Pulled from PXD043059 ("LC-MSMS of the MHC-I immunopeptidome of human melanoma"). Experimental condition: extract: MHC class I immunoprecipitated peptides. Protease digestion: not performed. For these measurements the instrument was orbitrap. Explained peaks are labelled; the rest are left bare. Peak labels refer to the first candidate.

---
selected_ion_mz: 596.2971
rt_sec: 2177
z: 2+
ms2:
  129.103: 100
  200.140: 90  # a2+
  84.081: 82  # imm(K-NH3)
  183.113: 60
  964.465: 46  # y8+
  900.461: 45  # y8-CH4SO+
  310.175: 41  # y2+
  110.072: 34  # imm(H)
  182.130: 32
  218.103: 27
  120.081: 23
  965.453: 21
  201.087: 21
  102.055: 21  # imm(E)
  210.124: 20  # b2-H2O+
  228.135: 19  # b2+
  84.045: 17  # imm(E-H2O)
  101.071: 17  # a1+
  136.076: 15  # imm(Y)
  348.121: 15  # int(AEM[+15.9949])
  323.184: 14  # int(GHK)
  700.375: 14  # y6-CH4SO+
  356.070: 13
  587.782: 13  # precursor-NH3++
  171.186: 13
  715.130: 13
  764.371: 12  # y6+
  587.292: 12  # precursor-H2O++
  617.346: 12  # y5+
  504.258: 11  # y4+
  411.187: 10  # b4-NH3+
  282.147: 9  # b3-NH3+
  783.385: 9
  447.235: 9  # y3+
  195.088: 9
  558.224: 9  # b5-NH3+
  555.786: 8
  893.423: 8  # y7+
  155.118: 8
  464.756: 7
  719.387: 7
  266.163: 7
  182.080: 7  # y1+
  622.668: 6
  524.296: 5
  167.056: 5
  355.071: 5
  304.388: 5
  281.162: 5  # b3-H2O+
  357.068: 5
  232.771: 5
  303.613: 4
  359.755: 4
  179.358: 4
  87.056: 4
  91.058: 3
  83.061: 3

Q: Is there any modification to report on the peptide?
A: Affirmative: oxidation on M5.

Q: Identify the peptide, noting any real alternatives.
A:
1) QVAEM[+15.9949]LGHKY (very strong)